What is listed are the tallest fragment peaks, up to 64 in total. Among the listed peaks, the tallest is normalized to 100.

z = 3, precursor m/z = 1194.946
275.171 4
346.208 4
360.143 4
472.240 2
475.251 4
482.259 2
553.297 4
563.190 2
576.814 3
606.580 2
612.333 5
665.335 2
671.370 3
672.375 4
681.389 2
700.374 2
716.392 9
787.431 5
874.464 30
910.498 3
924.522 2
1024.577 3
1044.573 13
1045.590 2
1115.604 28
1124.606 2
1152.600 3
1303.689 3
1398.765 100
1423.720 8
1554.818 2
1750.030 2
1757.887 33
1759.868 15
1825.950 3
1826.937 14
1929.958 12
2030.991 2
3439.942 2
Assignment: ISAAEKAPAALEAMSLVGDPMMPSVAGISAGALEAGAK (prob. 90%)
PTMs: none; Molecular formula: C154H260N40O51S3; Calculated mass: 3581.8143 Da; Explained intensity: 81%; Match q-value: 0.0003; Source protein: UPF0284 protein NVIE_002360 (NVIE_002360, A0A060HMM6); Precursor neutral mass: 3581.816 Da
Ion assignments: y16 1398.765 | y19 1757.887 | y10 874.464 | y13 1115.604 | y12 1044.573 | y21 1929.958 | y8 716.392 | b15-H2O 1423.720 | y9 787.431 | b13 2+ 612.333 | int(PMM) 360.143 | int(PAALEA) 553.297 | y5 475.251 | y3 275.171 | y4 346.208 | b12 2+ 576.814 | b10 910.498 | b7 671.370 | b19 1825.950 | b16 1554.818 | b5 472.240 | int(PAALE) 482.259

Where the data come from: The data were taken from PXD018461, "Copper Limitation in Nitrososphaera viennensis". The biological material was derived from Nitrososphaera viennensis EN76. Conditions of this sample: strain: EN76; material: cells; treatment: copper limitation (TETA chelator); time: 13 days; extract: TRIzol protein extract. Enzyme used for proteolysis: trypsin. Data were collected on Q Exactive Plus. Fragment peaks have been charge-reduced to 1+ wherever their charge could be determined.